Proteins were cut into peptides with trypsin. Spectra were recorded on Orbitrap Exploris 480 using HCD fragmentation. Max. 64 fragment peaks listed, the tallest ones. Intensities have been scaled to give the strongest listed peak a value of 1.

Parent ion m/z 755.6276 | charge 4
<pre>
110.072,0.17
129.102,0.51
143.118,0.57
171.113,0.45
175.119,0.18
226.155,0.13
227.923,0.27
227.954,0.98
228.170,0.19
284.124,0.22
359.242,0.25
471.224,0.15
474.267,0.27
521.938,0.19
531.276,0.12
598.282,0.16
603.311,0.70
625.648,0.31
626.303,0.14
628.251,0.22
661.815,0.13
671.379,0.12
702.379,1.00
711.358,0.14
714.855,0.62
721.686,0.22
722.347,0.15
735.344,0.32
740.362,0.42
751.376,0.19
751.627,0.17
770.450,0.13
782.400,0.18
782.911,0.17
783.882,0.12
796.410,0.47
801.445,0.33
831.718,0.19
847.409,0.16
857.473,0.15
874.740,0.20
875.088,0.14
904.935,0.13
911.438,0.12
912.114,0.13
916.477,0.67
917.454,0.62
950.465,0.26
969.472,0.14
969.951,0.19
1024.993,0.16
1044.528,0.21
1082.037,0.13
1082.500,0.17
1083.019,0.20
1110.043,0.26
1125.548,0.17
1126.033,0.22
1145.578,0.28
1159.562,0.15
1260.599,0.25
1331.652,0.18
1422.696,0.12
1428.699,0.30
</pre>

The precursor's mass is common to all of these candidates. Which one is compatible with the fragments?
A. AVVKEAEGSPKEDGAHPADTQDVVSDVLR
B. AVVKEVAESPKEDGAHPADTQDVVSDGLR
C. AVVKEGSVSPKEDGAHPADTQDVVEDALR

Answer: C
Series b and y, matched ions: 7 for A, 7 for B and 33 for C.

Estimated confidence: firm
Peak annotations:
  110.072 imm(H)
  143.118 a2
  171.113 b2
  175.119 y1
  226.155 int(PK)
  228.170 int(VK)
  284.124 int(PAD)
  359.242 y3
  474.267 y4
  531.276 b16 3+
  598.282 int(PKEDGA)
  603.311 y5
  625.648 b19 3+
  671.379 b7
  702.379 y6
  714.855 y13 2+
  721.686 y20 3+
  740.362 b22 3+
  751.376 precursor-NH3 4+
  751.627 precursor-NH3 4+ 13C
  770.450 b8
  796.410 b16 2+
  801.445 y7
  831.718 y24 3+
  847.409 y16 2+
  857.473 b9
  874.740 y25 3+
  904.935 y17 2+
  911.438 b27 3+
  916.477 y8
  917.454 y26 3+
  950.465 y27 3+
  1024.993 y19-NH3 2+
  1044.528 y9
  1082.037 y20 2+
  1110.043 b22 2+
  1125.548 y21 2+
  1145.578 y10
  1159.562 b23 2+
  1260.599 y11
  1331.652 y12
  1428.699 y13